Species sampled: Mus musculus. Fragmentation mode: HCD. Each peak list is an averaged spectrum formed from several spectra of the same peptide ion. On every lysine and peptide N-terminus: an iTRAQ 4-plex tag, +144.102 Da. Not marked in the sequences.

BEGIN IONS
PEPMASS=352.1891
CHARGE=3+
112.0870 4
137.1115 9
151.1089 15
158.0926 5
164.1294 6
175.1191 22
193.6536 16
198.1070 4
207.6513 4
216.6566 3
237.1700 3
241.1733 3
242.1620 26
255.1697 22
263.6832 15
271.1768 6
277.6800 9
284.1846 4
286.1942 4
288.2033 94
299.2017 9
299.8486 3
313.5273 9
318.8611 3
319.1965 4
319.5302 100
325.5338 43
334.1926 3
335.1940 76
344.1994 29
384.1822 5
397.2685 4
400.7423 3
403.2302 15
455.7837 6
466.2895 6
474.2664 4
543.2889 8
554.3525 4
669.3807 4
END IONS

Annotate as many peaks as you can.
175.12 [y_1 +R]; 288.20 [y_2 +L]; 403.23 [y_3 +D]; 474.27 [y_4 +A]; 151.11 [b_1(2+) +R]; 207.65 [b_2(2+) +L]; 384.18 [b_5(2+) +S[+79.9663]AD]; 158.09 [y_1-17]; 271.18 [y_2-17]; 543.29 [y_5-98]; 397.27 [b_2-17]; 242.16 [b_3-98(2+)]; 554.35 [b_4-98]; 277.68 [b_4-98(2+)]; 669.38 [b_5-98]; 335.19 [b_5-98(2+)]; 319.53 [precursor-98(3+)]; 112.09 [imm. R-17]

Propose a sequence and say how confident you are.
RLS[+79.9663]ADLR (confidence 0.99)

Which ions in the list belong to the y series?
y1, y2, y3 and y4.

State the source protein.
Microtubule-associated serine/threonine-protein kinase 3 (Mast3, Q3U214), residues 767 to 773.

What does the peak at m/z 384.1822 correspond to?
The annotation at m/z 384.1822 is b_5(2+), which stands for the first 5 residues (RLSAD), charge 2+.

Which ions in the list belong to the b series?
b1, b2 and b5.